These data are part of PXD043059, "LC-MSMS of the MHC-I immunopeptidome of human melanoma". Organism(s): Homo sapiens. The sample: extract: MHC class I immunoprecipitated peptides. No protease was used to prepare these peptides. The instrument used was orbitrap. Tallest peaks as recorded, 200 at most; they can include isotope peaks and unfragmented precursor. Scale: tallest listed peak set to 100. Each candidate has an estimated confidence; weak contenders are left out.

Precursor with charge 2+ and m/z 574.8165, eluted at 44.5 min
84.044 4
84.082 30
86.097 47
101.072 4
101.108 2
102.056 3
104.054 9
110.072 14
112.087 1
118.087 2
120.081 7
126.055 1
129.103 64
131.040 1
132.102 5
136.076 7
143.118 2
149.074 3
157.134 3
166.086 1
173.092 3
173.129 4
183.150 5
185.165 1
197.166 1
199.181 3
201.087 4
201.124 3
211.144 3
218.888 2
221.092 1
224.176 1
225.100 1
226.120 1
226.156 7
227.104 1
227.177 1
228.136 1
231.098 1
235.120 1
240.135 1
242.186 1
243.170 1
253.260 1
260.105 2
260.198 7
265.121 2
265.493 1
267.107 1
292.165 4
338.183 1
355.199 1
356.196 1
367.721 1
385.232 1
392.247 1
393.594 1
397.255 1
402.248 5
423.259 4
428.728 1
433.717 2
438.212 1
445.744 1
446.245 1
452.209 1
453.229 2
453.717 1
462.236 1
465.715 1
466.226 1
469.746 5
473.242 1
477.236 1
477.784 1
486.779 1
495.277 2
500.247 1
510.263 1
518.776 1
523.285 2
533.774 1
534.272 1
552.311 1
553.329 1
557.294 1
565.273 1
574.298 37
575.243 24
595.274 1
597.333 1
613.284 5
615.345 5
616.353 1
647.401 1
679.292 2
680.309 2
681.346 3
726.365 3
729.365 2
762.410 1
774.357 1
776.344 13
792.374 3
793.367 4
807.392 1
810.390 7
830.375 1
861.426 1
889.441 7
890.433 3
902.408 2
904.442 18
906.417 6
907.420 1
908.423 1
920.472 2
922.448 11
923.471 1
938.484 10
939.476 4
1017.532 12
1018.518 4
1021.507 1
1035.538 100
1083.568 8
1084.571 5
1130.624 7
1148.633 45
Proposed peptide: IPKEEEYKL (0.99)
Molecular formula: C53H85N11O17
Matched intensity: 43%
Bonds covered: 8 of 8
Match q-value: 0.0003
From protein: Trafficking protein particle complex subunit 1 (TRAPPC1, Q9Y5R8)
Taxon: Homo sapiens
Neutral mass: 1147.618 Da
Labelled peaks:
  84.044 imm(E-H2O)
  84.082 imm(K-NH3)
  86.097 imm(L/I)
  101.108 imm(K)
  102.056 imm(E)
  132.102 y1
  136.076 imm(Y)
  183.150 a2
  211.144 b2
  242.186 y2-H2O
  243.170 y2-NH3
  260.198 y2
  355.199 int PKE
  423.259 y3
  469.746 y7++
  552.311 y4
  597.333 b5
  613.284 int PKEEE
  681.346 y5
  726.365 b6
  776.344 int PKEEEY
  792.374 y6-H2O
  793.367 y6-NH3
  810.390 y6
  889.441 b7
  920.472 y7-H2O
  938.484 y7
  1017.532 b8
  1018.518 y8-NH3
  1035.538 y8